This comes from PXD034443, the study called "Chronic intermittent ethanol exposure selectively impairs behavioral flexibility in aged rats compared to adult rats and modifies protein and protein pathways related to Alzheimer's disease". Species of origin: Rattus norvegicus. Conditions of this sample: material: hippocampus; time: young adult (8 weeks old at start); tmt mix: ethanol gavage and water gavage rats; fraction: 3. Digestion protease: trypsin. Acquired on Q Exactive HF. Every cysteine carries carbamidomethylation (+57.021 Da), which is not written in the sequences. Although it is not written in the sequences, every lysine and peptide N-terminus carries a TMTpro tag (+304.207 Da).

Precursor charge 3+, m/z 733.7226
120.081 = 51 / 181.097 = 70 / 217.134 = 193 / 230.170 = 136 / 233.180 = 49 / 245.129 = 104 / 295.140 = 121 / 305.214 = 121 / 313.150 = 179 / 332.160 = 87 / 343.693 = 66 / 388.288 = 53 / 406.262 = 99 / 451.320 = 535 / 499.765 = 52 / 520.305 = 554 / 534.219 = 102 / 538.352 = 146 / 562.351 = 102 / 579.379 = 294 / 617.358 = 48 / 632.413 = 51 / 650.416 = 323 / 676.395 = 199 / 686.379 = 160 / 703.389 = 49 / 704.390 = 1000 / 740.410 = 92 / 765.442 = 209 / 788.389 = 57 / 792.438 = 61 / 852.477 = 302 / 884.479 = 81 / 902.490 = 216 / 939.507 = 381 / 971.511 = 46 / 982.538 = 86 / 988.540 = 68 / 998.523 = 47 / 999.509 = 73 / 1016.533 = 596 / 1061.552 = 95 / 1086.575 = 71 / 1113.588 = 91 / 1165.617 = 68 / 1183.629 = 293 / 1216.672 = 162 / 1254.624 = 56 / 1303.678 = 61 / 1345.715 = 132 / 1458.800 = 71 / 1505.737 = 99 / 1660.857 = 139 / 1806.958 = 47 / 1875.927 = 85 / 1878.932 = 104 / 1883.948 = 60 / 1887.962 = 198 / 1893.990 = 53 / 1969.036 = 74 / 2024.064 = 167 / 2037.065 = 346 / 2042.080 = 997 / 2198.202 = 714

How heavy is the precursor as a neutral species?
Multiplying (m/z − 1.00728) by 3 gives a neutral mass of 2198.146 Da.

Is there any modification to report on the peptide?
Modifications to report: none.

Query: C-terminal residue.
It is lysine (K).

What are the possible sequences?
TNPSPTNPFSSDAQK
Confidence in the match: 0.99

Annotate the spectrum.
| m/z | ion |
|---|---|
| 120.081 | immonium F |
| 217.134 | internal PF-CO |
| 245.129 | internal PF |
| 295.140 | internal PTN-H2O |
| 305.214 | intact tag |
| 313.150 | internal PTN |
| 332.160 | internal PFS |
| 406.262 | b1 |
| 451.320 | y1 |
| 520.305 | b2 |
| 534.219 | internal PFSSD |
| 562.351 | y2-NH3 |
| 579.379 | y2 |
| 617.358 | b3 |
| 650.416 | y3 |
| 676.395 | a4 |
| 686.379 | b4-H2O |
| 704.390 | b4 |
| 765.442 | y4 |
| 852.477 | y5 |
| 884.479 | b6-H2O |
| 902.490 | b6 |
| 939.507 | y6 |
| 988.540 | a7 |
| 998.523 | b7-H2O |
| 999.509 | b7-NH3 |
| 1016.533 | b7 |
| 1086.575 | y7 |
| 1113.588 | b8 |
| 1165.617 | y8-H2O |
| 1183.629 | y8 |

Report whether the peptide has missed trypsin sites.
The peptide contains none.

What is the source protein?
Protein numb homolog (Numb, Q2LC84), residues 632 to 646; it is shared, with other genes numbering 1.

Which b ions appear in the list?
b1, b2, b3, b4, b6, b7 and b8.

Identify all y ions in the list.
y1, y2, y3, y4, y5, y6, y7 and y8.